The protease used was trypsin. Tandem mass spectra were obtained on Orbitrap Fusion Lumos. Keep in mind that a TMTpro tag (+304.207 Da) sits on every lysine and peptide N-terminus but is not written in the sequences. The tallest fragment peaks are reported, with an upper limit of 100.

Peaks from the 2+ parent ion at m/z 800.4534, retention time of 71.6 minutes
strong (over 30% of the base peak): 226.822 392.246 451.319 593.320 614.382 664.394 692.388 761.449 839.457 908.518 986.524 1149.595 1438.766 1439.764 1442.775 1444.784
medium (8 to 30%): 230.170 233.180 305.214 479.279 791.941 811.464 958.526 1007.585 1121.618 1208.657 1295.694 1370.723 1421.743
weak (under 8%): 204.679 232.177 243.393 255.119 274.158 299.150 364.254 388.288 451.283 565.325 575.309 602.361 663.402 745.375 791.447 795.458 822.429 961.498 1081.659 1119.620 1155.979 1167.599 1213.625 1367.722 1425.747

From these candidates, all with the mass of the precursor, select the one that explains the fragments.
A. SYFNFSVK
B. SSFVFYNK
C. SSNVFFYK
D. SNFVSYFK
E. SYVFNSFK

C - SSNVFFYK. In terms of matched b and y ions, the counts are 4 for A, 6 for B, 13 for C, 6 for D and 4 for E.

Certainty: 0.99
Ions assigned:
305.21 cleaved tag
364.25 a1
392.25 b1
451.28 a2
451.32 y1
479.28 b2
565.33 a3
575.31 b3-18
593.32 b3
614.38 y2
664.39 a4
692.39 b4
761.45 y3
791.45 precursor-18(2+)
791.94 precursor-17(2+)
811.46 a5
822.43 b5-17
839.46 b5
908.52 y4
958.53 a6
986.52 b6
1007.59 y5
1149.60 b7
1208.66 y7